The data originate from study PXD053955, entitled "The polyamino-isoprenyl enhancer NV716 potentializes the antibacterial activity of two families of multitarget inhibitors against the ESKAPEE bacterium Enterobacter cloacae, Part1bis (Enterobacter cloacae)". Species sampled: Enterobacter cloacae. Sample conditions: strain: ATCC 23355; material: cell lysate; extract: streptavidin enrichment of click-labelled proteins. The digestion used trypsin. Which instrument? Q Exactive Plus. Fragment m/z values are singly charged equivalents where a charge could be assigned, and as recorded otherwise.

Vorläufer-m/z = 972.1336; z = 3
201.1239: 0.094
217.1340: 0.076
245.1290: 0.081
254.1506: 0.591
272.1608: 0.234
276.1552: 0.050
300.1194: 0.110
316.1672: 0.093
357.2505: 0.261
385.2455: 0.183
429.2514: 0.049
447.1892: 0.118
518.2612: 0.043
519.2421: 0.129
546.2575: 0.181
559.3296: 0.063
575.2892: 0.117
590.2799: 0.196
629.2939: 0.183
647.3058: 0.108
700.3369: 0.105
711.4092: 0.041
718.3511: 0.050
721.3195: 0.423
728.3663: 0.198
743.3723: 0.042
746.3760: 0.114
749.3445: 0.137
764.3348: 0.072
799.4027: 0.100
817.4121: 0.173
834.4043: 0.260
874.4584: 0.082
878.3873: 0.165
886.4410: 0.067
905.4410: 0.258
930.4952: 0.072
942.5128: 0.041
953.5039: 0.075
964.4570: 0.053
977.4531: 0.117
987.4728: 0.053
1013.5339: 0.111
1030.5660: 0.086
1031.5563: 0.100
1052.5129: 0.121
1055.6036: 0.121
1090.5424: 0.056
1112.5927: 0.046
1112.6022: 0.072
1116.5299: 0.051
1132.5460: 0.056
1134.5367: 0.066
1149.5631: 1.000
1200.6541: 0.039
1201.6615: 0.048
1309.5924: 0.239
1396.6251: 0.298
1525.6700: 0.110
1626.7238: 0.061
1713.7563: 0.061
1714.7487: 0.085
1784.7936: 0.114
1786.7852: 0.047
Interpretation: VTAIPSDFVTVASTESC(cam)PFAIMANEEK
Confidence: high
Chemical formula: C127H200N30O44S2
Calculated mass: 2913.3776 Da
Precursor error: +0.5 ppm
Explained intensity: 70%
Backbone bonds with an ion: 18 of 26
Stretches of unproven order: V1-T2, P5-V9, T10-V11, N24-E25, E26-K27
Peak annotations: 201.1239 -> b2, 217.1340 -> internal-PF-CO, 245.1290 -> internal-PF, 254.1506 -> b3-H2O, 272.1608 -> b3, 276.1552 -> y2, 300.1194 -> internal-PSD, 316.1672 -> internal-PFA, 357.2505 -> a4, 385.2455 -> b4, 429.2514 -> internal-PFAI, 447.1892 -> internal-PSDF, 519.2421 -> y4, 546.2575 -> internal-PSDFV, 575.2892 -> y10++, 590.2799 -> y5, 647.3058 -> internal-PSDFVT, 721.3195 -> y6, 834.4043 -> y7, 905.4410 -> y8, 930.4952 -> b9, 1013.5339 -> b10-H2O, 1052.5129 -> y9, 1112.6022 -> b11-H2O, 1132.5460 -> y10-NH3, 1149.5631 -> y10, 1309.5924 -> y11, 1396.6251 -> y12, 1525.6700 -> y13, 1626.7238 -> y14, 1713.7563 -> y15, 1714.7487 -> y15 M+1, 1784.7936 -> y16